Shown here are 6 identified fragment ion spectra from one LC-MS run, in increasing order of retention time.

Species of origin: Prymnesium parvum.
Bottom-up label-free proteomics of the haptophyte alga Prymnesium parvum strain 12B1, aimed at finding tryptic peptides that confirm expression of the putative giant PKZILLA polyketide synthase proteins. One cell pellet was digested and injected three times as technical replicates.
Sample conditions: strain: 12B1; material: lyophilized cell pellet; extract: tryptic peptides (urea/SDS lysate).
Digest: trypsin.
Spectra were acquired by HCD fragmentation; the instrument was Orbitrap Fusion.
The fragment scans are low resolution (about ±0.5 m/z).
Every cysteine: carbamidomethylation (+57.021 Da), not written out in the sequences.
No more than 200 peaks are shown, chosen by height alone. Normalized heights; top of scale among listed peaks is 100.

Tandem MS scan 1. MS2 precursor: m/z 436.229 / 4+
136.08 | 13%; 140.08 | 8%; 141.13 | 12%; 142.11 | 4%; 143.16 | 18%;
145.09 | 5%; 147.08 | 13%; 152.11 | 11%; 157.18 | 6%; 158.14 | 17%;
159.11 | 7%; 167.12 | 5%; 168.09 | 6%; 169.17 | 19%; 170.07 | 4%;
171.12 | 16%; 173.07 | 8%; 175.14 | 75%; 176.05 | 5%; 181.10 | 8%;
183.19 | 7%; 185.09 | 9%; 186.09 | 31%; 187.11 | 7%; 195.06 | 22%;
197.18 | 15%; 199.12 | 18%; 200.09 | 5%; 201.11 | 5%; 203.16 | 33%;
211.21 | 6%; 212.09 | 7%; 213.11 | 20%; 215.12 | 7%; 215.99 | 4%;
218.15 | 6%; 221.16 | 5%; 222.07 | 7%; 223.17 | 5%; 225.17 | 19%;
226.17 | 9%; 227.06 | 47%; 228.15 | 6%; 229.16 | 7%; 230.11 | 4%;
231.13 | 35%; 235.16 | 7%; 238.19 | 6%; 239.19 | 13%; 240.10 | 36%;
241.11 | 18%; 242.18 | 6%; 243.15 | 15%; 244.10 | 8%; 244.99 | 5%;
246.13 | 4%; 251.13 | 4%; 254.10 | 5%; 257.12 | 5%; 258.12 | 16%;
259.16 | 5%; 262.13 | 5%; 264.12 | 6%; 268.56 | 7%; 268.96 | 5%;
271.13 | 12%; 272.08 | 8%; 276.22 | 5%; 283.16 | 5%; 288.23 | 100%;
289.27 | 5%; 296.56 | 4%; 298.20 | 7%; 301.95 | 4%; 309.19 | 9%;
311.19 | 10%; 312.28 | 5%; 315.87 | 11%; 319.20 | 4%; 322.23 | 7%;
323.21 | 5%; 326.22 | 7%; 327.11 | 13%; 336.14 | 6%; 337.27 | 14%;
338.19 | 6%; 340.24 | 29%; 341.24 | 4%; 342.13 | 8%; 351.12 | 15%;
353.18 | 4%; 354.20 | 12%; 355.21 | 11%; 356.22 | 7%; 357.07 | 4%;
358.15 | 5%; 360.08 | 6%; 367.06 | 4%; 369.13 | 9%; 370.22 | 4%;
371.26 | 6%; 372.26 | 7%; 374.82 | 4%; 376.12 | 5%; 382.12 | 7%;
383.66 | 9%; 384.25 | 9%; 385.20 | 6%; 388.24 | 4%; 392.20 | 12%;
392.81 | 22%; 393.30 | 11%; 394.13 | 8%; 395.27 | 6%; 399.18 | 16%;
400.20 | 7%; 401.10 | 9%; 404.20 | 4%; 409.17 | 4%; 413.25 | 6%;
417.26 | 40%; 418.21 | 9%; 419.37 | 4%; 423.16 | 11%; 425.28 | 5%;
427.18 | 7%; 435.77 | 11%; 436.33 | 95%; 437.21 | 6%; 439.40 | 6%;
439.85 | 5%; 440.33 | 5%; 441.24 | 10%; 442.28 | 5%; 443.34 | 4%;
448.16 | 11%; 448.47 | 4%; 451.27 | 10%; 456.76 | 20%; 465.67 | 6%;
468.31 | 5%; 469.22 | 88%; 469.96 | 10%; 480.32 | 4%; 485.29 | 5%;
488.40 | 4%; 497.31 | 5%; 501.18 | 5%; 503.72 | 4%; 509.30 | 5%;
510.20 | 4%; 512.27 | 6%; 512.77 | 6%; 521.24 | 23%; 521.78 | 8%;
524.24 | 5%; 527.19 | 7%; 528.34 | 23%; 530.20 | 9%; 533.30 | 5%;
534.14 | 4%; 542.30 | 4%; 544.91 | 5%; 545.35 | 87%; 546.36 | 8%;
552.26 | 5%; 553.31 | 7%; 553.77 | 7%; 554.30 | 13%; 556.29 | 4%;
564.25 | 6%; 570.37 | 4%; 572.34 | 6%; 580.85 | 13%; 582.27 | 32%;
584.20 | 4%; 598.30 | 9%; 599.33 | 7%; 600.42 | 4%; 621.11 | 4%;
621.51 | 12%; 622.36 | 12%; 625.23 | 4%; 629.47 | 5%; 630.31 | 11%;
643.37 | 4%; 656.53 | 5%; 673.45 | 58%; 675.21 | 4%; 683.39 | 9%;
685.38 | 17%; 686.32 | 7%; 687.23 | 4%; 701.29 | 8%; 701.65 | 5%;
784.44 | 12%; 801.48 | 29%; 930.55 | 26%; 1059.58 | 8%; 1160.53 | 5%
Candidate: GGKPELTEEQKQEIR
Conf.: firm
Backbone bonds with an ion: 12 of 14
Fragment assignments: 175.14 = y1 +R | 288.23 = y2 +I | 417.26 = y3 +E | 545.35 = y4 +Q | 673.45 = y5 +K | 337.27 = y5++ | 801.48 = y6 +Q | 930.55 = y7 +E | 1059.58 = y8 +E | 530.20 = y8++ | 1160.53 = y9 +T | 580.85 = y9++ | 243.15 = b3 +GGK | 340.24 = b4 +P | 469.22 = b5 +E | 582.27 = b6 +L | 683.39 = b7 +T | 158.14 = y1-NH3 | 528.34 = y4-NH3 | 225.17 = b3-H2O | 451.27 = b5-H2O | 215.12 = a3 | 441.24 = a5 | 784.44 = b14++ or y6-NH3 | 418.21 = y3 isotope | 546.36 = y4 isotope

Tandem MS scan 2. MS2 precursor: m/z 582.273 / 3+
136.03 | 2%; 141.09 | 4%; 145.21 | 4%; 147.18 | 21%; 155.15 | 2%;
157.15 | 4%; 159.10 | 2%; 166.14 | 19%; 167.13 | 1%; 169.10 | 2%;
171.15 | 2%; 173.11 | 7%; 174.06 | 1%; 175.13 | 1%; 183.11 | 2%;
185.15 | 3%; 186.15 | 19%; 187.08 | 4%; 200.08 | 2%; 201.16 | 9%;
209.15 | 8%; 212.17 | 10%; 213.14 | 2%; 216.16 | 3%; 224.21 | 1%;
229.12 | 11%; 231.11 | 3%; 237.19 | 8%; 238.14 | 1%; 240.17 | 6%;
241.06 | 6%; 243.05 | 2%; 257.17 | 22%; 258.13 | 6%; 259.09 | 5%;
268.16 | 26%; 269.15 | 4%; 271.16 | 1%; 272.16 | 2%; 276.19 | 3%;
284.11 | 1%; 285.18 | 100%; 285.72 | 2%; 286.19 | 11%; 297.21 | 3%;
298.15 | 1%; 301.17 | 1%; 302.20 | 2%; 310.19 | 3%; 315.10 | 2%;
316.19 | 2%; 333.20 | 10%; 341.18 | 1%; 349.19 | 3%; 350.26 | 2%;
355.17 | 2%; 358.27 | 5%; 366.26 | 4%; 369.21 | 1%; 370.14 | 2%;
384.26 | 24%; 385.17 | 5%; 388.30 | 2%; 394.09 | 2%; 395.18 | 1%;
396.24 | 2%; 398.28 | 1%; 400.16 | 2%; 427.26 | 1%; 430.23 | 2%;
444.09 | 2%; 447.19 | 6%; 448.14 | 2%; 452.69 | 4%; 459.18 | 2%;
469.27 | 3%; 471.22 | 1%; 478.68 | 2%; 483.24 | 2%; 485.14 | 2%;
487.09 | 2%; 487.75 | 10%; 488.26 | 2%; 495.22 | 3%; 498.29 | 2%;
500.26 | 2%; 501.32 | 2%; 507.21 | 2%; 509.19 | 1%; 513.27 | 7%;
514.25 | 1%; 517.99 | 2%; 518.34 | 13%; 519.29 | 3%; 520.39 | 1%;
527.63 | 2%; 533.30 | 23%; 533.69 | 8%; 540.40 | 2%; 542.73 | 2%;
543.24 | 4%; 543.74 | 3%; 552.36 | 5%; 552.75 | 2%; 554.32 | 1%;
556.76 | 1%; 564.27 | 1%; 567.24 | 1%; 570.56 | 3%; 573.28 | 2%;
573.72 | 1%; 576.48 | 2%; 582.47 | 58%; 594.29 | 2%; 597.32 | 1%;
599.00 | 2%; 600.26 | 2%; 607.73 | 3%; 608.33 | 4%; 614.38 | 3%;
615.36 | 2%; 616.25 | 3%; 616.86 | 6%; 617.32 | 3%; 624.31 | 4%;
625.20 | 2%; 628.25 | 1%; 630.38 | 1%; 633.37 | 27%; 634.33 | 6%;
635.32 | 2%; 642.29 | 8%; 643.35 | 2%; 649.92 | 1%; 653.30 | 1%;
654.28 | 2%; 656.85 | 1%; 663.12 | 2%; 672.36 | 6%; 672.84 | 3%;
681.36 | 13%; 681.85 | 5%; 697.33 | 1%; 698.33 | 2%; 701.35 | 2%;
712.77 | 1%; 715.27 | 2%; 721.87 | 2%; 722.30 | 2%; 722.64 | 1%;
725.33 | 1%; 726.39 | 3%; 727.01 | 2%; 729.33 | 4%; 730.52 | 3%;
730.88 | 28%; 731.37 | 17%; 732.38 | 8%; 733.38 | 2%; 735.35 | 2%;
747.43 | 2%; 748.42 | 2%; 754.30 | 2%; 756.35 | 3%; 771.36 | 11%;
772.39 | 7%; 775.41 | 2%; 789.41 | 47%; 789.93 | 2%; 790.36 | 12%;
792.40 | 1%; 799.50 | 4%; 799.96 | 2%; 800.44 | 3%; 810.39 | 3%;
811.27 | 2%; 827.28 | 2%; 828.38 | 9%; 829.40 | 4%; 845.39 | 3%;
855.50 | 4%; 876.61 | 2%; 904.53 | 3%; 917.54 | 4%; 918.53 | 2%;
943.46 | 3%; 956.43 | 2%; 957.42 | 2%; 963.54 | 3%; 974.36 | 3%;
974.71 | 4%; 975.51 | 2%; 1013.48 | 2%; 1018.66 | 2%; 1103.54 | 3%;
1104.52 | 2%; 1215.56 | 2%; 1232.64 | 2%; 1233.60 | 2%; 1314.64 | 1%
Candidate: FHVEEEGKGVDANGEK
Conf.: firm
Backbone bonds with an ion: 14 of 15
Fragment assignments: 147.18 = y1 +K | 276.19 = y2 +E | 333.20 = y3 +G | 447.19 = y4 +N | 518.34 = y5 +A | 633.37 = y6 +D | 789.41 = y8 +GV | 917.54 = y9 +K | 1103.54 = y11 +EG | 552.36 = y11++ | 1232.64 = y12 +E | 616.86 = y12++ | 681.36 = y13++ +E | 730.88 = y14++ +V | 799.50 = y15++ +H | 533.30 = y15+++ | 285.18 = b2 +FH | 384.26 = b3 +V | 513.27 = b4 +E | 642.29 = b5 +E | 771.36 = b6 +E | 828.38 = b7 +G | 268.16 = b2-NH3 | 366.26 = b3-H2O | 624.31 = b5-H2O | 810.39 = b7-H2O | 257.17 = a2 or b4++ | 487.75 = y10++ or y14+++ | 385.17 = b3 isotope | 448.14 = y4 isotope | 514.25 = b4 isotope | 519.29 = y5 isotope | 625.20 = b5-H2O isotope | 634.33 = y6 isotope | 643.35 = b5 isotope | 811.27 = b7-H2O isotope | 829.40 = b7 isotope | 918.53 = y9 isotope | 1104.52 = y11 isotope | 1233.60 = y12 isotope

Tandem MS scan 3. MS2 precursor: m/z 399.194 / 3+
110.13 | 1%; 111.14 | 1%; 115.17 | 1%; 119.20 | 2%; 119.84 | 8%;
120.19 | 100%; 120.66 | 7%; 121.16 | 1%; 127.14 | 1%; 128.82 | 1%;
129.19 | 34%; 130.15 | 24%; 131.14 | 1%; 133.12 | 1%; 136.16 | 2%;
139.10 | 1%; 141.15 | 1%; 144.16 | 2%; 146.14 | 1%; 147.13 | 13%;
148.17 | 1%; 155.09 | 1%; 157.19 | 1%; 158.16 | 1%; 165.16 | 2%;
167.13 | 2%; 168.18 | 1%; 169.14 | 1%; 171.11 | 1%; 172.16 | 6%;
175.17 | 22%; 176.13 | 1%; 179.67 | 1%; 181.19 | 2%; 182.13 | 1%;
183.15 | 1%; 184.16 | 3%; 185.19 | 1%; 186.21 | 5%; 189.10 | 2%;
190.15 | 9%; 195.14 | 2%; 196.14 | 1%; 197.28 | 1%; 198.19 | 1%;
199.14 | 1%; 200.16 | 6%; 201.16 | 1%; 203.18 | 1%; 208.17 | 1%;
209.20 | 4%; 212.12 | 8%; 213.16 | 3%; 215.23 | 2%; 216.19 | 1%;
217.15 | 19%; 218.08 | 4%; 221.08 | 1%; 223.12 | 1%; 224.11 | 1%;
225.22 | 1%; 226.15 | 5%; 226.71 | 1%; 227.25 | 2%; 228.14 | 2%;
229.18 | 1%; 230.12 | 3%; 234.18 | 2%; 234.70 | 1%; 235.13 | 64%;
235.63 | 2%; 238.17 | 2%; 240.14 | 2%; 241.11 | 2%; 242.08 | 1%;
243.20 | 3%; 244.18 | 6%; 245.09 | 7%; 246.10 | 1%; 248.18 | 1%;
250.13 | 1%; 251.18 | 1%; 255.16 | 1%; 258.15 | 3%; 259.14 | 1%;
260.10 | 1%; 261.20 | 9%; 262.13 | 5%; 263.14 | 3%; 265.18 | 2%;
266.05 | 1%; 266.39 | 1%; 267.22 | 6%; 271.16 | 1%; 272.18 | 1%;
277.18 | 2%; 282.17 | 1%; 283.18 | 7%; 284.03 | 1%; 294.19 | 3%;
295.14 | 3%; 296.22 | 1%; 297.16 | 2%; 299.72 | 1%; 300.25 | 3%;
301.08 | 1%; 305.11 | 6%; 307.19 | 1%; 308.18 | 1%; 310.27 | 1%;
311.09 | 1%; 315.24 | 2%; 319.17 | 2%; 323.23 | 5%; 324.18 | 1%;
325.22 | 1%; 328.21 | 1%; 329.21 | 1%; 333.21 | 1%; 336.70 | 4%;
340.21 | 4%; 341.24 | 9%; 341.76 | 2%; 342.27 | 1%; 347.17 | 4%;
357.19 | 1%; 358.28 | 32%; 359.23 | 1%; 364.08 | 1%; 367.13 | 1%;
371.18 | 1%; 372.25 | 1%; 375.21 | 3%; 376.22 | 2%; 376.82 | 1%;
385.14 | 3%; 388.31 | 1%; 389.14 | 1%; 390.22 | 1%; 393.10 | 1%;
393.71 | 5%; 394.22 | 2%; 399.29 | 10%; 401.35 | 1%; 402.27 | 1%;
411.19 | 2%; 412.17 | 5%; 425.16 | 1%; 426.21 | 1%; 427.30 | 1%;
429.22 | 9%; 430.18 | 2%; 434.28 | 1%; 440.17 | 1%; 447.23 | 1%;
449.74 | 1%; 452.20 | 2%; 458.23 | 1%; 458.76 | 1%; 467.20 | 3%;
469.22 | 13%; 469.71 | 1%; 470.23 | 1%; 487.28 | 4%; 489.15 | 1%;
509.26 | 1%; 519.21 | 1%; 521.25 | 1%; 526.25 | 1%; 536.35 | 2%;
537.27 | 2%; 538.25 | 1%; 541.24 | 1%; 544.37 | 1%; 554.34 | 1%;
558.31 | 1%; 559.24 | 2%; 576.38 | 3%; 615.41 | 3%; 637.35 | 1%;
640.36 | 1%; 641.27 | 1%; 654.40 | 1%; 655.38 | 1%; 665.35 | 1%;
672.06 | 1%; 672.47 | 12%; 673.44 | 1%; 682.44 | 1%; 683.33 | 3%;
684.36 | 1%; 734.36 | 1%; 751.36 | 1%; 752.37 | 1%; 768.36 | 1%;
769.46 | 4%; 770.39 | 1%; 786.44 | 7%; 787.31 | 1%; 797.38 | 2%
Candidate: DFFNGKEPNK
Conf.: firm
Backbone bonds with an ion: 7 of 9
Fragment assignments: 147.13 = y1 +K | 261.20 = y2 +N | 358.28 = y3 +P | 487.28 = y4 +E | 615.41 = y5 +K | 672.47 = y6 +G | 336.70 = y6++ | 786.44 = y7 +N | 129.19 = y1-H2O | 243.20 = y2-H2O | 340.21 = y3-H2O | 341.24 = y3-NH3 | 469.22 = y4-H2O | 245.09 = b2-H2O | 235.13 = a2 | 120.19 = Imm-F | 359.23 = y3 isotope | 673.44 = y6 isotope | 787.31 = y7 isotope

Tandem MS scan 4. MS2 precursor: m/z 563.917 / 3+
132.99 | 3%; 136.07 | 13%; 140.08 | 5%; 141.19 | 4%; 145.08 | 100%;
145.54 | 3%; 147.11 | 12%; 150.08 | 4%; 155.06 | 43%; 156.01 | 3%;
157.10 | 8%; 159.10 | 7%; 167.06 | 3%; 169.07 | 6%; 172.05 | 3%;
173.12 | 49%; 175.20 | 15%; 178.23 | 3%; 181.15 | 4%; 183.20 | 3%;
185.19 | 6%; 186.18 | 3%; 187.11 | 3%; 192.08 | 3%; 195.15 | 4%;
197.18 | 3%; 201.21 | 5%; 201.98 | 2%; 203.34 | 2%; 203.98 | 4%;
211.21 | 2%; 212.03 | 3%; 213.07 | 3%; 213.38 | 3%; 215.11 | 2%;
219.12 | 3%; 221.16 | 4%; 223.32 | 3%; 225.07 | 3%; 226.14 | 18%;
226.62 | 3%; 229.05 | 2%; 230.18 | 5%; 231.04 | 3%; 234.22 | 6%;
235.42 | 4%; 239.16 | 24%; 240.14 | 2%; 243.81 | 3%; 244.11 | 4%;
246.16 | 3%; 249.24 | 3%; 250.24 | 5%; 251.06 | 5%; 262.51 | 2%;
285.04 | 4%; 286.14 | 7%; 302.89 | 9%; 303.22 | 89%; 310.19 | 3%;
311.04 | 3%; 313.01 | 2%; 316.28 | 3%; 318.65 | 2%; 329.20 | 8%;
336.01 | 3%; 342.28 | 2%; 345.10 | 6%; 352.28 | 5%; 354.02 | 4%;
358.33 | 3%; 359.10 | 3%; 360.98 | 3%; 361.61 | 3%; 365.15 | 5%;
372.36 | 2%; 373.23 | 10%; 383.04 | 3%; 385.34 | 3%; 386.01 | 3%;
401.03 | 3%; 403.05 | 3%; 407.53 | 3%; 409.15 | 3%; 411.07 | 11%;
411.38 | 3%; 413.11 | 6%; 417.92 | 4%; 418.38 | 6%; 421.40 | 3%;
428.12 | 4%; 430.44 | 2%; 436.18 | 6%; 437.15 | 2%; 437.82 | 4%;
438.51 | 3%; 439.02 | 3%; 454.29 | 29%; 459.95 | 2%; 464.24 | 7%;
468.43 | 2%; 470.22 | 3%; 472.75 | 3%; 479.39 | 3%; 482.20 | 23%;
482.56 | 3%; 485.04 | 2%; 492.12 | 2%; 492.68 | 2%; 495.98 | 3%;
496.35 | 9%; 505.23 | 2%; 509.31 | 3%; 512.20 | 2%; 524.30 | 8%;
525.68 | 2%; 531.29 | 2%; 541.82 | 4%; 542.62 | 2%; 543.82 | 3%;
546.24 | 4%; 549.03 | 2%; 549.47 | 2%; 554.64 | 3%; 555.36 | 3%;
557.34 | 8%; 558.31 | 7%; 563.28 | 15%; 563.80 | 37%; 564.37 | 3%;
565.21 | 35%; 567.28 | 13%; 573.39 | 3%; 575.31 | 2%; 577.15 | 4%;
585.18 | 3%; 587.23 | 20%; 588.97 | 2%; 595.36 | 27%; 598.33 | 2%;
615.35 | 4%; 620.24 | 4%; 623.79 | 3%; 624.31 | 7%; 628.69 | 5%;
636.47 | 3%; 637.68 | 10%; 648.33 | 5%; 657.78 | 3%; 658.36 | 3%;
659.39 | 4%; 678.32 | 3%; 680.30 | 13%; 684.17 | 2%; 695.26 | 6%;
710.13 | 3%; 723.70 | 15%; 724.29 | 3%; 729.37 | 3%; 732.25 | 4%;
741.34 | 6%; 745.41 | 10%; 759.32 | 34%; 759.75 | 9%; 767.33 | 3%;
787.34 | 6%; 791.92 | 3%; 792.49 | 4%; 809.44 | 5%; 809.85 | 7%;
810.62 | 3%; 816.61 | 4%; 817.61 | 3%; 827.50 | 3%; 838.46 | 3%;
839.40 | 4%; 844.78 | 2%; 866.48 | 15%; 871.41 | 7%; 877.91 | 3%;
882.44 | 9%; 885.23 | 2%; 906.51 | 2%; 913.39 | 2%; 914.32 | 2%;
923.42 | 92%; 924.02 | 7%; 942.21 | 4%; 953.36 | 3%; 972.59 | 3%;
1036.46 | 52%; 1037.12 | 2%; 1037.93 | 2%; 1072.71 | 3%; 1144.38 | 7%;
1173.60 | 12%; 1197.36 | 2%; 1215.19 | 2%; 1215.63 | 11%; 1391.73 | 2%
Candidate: ATAGDTHLGGEDFDQR
Conf.: firm
Backbone bonds with an ion: 11 of 15
Fragment assignments: 175.20 = y1 +R | 303.22 = y2 +Q | 680.30 = y5 +DFD | 809.44 = y6 +E | 866.48 = y7 +G | 923.42 = y8 +G | 1036.46 = y9 +L | 1173.60 = y10 +H | 587.23 = y10++ | 637.68 = y11++ +T | 723.70 = y13++ +GD | 759.32 = y14++ +A | 173.12 = b2 +AT | 244.11 = b3 +A | 767.33 = b8 | 155.06 = b2-H2O | 226.14 = b3-H2O | 145.08 = a2

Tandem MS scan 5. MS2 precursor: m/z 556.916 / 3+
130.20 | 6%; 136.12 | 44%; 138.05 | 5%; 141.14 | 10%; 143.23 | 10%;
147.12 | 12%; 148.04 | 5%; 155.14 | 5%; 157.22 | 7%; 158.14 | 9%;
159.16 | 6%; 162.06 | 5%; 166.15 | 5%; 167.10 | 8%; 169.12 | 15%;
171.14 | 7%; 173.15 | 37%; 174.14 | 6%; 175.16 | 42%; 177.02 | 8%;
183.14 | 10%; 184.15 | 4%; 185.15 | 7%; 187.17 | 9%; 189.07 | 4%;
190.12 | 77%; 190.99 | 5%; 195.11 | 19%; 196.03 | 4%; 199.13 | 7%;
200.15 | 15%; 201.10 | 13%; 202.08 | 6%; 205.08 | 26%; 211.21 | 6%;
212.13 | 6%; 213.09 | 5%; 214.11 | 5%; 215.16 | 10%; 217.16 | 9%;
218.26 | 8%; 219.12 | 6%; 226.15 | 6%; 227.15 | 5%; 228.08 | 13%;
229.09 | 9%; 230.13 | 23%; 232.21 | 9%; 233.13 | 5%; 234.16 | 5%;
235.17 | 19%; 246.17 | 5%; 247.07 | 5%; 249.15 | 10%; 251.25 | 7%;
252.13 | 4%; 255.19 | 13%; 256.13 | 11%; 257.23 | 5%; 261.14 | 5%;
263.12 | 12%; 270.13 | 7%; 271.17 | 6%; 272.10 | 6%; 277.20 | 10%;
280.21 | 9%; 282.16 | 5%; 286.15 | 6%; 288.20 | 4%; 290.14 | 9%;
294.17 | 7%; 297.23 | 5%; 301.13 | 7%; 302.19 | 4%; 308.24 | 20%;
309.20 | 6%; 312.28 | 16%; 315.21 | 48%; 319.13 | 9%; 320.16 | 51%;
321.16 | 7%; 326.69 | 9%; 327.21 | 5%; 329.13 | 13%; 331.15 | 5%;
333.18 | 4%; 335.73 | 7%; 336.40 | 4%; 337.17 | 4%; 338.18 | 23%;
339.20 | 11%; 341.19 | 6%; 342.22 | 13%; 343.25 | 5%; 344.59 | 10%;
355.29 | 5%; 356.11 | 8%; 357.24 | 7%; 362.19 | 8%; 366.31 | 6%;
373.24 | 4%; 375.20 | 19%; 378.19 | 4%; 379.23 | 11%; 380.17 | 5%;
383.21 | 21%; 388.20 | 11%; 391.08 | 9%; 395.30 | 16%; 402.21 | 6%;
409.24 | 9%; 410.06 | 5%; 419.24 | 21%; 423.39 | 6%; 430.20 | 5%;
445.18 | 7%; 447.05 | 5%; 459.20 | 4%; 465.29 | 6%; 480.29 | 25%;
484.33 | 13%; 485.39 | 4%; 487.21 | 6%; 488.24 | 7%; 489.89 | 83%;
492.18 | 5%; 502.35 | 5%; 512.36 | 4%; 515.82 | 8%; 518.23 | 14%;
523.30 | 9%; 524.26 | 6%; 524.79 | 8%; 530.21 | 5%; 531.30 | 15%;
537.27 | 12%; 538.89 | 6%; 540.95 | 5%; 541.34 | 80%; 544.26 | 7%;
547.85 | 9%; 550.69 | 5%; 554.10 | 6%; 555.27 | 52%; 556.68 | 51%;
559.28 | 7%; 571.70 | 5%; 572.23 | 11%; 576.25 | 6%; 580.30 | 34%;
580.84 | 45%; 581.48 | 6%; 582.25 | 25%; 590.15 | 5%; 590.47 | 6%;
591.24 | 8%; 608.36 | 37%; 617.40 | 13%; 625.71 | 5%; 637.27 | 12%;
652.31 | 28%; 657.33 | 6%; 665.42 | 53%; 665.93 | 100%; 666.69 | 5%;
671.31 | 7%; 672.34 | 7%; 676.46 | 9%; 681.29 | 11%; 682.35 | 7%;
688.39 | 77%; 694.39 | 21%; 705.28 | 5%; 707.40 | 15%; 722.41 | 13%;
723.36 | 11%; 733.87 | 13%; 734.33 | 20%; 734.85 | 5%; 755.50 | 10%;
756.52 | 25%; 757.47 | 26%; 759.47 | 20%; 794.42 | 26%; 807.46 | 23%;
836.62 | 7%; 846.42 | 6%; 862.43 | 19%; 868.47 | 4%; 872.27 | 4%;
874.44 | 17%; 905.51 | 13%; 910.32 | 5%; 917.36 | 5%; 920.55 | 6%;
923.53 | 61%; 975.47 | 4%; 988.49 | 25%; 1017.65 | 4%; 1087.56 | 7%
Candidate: M[Oxidation]GDVYVNDAFGTAHR
Conf.: firm
Backbone bonds with an ion: 13 of 14
Fragment assignments: 175.16 = y1 +R | 312.28 = y2 +H | 383.21 = y3 +A | 484.33 = y4 +T | 541.34 = y5 +G | 688.39 = y6 +F | 759.47 = y7 +A | 874.44 = y8 +D | 988.49 = y9 +N | 1087.56 = y10 +V | 205.08 = b2 +M[Oxidation]G | 320.16 = b3 +D | 419.24 = b4 +V | 582.25 = b5 +Y | 681.29 = b6 +V | 910.32 = b8 +ND | 158.14 = y1-NH3 | 523.30 = y5-H2O | 136.12 = Imm-Y | 485.39 = y4 isotope

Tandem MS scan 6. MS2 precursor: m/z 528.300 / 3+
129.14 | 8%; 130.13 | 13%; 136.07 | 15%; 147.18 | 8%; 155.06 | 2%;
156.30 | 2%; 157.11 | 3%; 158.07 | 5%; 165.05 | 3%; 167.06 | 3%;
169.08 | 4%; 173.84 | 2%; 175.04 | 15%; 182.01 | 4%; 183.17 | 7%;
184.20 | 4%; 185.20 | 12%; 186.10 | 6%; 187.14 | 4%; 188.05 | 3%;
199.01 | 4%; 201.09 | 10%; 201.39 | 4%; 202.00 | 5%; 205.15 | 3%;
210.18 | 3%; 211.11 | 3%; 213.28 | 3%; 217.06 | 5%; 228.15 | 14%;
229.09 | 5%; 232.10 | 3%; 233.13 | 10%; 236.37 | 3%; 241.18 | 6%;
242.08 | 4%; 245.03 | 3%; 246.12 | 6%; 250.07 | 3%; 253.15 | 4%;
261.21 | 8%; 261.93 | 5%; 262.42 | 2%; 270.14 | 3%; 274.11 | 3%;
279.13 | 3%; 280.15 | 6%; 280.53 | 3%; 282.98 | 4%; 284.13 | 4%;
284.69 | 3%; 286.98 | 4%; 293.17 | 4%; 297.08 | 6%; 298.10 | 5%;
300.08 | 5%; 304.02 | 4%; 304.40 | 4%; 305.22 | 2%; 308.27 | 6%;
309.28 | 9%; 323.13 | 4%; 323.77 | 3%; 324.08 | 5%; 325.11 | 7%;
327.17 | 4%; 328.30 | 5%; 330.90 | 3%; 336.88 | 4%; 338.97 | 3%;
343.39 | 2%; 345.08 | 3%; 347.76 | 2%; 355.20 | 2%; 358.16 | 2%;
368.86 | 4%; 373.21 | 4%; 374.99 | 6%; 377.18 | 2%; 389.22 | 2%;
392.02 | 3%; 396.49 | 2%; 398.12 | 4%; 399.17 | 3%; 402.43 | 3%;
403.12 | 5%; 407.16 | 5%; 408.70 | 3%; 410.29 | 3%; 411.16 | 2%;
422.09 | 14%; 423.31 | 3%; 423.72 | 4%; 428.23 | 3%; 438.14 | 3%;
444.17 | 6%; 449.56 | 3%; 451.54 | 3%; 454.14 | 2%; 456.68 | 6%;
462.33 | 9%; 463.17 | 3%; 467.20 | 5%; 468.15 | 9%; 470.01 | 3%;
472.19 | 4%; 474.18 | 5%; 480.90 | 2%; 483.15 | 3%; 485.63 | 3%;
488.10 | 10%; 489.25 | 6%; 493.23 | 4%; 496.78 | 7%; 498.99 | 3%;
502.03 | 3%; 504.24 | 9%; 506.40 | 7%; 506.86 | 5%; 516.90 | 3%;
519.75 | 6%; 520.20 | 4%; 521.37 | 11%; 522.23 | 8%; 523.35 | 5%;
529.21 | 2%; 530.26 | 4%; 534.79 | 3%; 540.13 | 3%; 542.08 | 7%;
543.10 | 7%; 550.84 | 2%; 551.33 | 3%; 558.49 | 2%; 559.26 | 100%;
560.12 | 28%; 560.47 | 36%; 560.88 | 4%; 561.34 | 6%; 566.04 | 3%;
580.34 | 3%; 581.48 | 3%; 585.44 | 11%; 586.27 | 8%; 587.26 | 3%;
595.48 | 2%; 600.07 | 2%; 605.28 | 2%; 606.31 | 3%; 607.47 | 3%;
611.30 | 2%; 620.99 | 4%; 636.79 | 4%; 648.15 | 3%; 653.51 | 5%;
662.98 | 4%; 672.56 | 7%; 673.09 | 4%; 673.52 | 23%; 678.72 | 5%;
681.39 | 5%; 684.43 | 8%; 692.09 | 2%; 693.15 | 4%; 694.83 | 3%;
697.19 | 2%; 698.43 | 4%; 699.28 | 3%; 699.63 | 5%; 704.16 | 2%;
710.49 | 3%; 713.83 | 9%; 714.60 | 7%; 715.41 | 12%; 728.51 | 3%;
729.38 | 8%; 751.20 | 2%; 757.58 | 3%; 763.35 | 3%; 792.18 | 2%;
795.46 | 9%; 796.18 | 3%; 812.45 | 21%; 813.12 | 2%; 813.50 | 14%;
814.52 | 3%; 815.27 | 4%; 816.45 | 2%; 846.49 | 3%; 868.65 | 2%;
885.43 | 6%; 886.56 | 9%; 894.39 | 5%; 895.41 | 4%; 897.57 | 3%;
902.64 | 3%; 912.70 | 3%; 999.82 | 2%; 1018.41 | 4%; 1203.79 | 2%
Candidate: QVYPPINVLPSLSR
Conf.: firm
Backbone bonds with an ion: 8 of 13
Fragment assignments: 175.04 = y1 +R | 462.33 = y4 +SLS | 559.26 = y5 +P | 228.15 = b2 +QV | 488.10 = b4 +YP | 585.44 = b5 +P | 698.43 = b6 +I | 812.45 = b7 +N | 795.46 = b7-NH3 | 136.07 = Imm-Y | 463.17 = y4 isotope | 560.12 = y5 isotope